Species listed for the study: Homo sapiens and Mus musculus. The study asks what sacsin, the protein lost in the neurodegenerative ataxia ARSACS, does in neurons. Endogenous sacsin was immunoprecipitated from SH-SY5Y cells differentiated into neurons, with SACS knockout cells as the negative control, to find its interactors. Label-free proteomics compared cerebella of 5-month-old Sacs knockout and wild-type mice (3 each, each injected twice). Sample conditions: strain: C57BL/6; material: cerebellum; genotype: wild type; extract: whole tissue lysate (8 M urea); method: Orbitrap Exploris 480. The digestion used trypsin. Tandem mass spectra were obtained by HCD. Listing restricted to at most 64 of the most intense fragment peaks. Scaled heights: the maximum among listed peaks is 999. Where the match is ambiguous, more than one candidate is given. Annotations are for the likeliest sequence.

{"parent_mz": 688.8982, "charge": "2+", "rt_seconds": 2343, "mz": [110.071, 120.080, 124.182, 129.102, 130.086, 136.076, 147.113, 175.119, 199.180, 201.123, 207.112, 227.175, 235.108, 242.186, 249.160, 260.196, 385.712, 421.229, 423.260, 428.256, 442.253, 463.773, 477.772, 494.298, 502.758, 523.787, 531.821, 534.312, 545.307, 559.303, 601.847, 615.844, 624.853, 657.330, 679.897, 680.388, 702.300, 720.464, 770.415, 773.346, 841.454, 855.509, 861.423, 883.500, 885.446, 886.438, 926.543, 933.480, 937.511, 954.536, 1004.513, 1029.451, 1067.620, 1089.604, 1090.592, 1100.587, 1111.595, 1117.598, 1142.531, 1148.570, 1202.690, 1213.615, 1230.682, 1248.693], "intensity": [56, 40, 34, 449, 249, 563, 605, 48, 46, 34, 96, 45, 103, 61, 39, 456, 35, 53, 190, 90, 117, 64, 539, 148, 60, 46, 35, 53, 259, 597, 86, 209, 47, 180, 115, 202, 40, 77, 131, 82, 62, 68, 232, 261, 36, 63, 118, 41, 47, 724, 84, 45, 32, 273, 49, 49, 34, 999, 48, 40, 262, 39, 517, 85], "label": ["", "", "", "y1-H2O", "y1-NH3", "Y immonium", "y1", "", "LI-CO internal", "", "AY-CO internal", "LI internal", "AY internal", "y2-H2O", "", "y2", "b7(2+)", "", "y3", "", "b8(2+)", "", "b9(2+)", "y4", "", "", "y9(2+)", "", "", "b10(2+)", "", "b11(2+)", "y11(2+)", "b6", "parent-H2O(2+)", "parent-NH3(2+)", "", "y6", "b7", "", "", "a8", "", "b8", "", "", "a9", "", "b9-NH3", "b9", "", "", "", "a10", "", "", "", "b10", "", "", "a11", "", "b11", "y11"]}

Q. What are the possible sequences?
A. {"KGERADLIAYLK": "confident, 99%"}

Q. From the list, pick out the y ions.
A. y1, y2, y3, y4, y6, y9 and y11.

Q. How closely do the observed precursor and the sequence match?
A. Referenced to the computed m/z of 688.8985, the error is -0.4 ppm.